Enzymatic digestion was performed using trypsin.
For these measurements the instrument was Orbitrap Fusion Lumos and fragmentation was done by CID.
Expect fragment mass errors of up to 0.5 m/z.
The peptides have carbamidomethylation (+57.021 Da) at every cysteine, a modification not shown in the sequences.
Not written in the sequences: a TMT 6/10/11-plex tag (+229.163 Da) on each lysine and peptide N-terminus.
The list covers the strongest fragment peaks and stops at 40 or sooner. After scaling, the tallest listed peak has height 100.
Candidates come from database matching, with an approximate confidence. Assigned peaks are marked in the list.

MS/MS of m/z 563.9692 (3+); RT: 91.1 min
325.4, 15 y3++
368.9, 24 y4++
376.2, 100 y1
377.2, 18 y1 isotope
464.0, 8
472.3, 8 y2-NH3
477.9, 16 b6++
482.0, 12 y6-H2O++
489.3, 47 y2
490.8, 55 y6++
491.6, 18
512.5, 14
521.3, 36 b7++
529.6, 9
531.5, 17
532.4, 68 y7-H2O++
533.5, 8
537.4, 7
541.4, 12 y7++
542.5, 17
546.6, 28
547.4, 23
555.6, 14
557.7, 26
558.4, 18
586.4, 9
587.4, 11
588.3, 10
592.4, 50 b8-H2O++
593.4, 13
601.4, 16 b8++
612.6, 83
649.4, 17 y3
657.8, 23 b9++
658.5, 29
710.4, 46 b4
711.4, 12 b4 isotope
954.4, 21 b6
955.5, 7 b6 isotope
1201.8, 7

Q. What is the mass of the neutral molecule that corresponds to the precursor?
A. In daltons, 1688.886, from (m/z − 1.00728) × 3.

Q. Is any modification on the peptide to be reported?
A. No, there is none to report.

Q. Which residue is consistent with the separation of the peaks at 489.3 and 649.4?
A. The step is 160.1; cysteine (C) with carbamidomethylation has residue mass 160.0 and matches it.

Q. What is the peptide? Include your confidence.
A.
#1 TDYTPFSCLK (99%)

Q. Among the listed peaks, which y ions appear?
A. y1, y2, y3, y4, y6 and y7.